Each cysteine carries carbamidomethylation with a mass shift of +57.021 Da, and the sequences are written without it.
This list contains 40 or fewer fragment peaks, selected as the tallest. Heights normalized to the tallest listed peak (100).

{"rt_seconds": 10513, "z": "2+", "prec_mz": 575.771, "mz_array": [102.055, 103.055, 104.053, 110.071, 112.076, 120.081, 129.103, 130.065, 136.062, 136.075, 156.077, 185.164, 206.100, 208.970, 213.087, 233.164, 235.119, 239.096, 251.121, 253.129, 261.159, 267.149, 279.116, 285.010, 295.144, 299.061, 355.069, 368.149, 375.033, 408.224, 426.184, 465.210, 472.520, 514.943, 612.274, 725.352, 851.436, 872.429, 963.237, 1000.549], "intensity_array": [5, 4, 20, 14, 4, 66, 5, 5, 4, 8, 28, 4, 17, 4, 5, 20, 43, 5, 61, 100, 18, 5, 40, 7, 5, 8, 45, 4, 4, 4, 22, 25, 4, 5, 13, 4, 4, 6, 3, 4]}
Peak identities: 156.077 y(1) +H; 253.129 y(2) +P; 465.210 y(4) +PD; 612.274 y(5) +F; 872.429 y(7) +FL; 279.116 b(2) +MF; 426.184 b(3) +F; 235.119 y(2)-H2O; 251.121 a(2); 213.087 internal PD; 233.164 internal FL-CO; 261.159 internal FL; 267.149 internal FF-CO; 295.144 internal FF; 104.053 immonium M; 110.071 immonium H; 120.081 immonium F
Peptide call: MFFLFPDPH (99%)
Modifications: none; Chemical formula: C58H75N11O12S; Calculated monoisotopic mass: 1149.5317 Da; Bond coverage: 6 of 8; Taxon: Homo sapiens; Neutral mass: 1149.527 Da

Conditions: Sample origin: Homo sapiens. Conditions of this sample: material: prostate tissue, FFPE radical prostatectomy; method: Super-SILAC spike-in standard, Q Exactive; extract: whole cell protein extract, FASP digest, SAX fractionation. Tandem mass spectra were obtained by HCD.